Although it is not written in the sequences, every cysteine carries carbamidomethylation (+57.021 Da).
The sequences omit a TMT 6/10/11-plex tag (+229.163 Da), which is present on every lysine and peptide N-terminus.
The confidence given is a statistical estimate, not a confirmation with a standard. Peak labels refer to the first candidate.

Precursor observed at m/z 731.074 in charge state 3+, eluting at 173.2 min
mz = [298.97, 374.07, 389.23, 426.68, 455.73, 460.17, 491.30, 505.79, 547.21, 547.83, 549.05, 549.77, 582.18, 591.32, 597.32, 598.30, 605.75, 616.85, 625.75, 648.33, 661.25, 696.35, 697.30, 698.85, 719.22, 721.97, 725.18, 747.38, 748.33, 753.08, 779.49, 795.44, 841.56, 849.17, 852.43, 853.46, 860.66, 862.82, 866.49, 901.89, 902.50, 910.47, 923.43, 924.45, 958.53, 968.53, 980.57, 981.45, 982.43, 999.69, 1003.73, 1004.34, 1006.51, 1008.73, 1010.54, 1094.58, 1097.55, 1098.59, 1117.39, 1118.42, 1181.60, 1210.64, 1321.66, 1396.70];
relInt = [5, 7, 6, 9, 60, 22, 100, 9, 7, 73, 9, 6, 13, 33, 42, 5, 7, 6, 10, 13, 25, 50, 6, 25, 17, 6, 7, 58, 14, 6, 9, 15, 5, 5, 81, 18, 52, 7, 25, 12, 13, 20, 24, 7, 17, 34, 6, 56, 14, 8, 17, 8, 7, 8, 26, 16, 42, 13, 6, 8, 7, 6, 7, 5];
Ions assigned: {"389.23": "y(3) +ITR", "460.17": "y(4) +A", "597.32": "y(5) +H", "696.35": "y(6) +V", "795.44": "y(7) +V", "852.43": "y(8) +G", "426.68": "y(8)++", "923.43": "y(9) +A", "1010.54": "y(10) +S", "505.79": "y(10)++", "1097.55": "y(11) +S", "549.77": "y(11)++", "1210.64": "y(12) +I", "648.33": "b(4)", "747.38": "b(5) +V", "910.47": "b(6) +Y", "455.73": "b(6)++", "981.45": "b(7) +A", "491.30": "b(7)++", "1094.58": "b(8) +I", "547.83": "b(8)++", "1181.60": "b(9) +S", "591.32": "b(9)++", "1396.70": "b(12) +SAG", "698.85": "b(12)++", "866.49": "b(15)++ +VVH", "901.89": "b(16)++ +A", "958.53": "b(17)++ +I", "625.75": "b(10)-H2O++", "1321.66": "b(11)-H2O", "661.25": "b(11)-H2O++", "725.18": "p-H2O+++", "598.30": "y(5) 13C", "697.30": "y(6) 13C", "853.46": "y(8) 13C", "924.45": "y(9) 13C", "982.43": "b(7) 13C", "1098.59": "y(11) 13C"}
Call: EAAFVYAISSAGVVHAITR
How sure: 99%
PTMs: only the fixed ones
Elemental formula: C97[13C]4H160N25[15N]O28
Theoretical neutral mass: 2190.2000 Da
Explained intensity: 77%
Backbone bonds with an ion: 14 of 18
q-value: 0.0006
From protein: Protein Wnt-2b (WNT2B, Q93097)
Protein positions: 138-156
Protein's organism: Homo sapiens
Order not fixed by the main ion series: E1-F4, T18-R19

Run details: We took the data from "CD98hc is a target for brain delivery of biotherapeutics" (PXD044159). The sample comes from Homo sapiens. Digestion protease: trypsin. Spectra were acquired by CID fragmentation; the instrument was Orbitrap Fusion. Expect fragment mass errors of up to 0.5 m/z.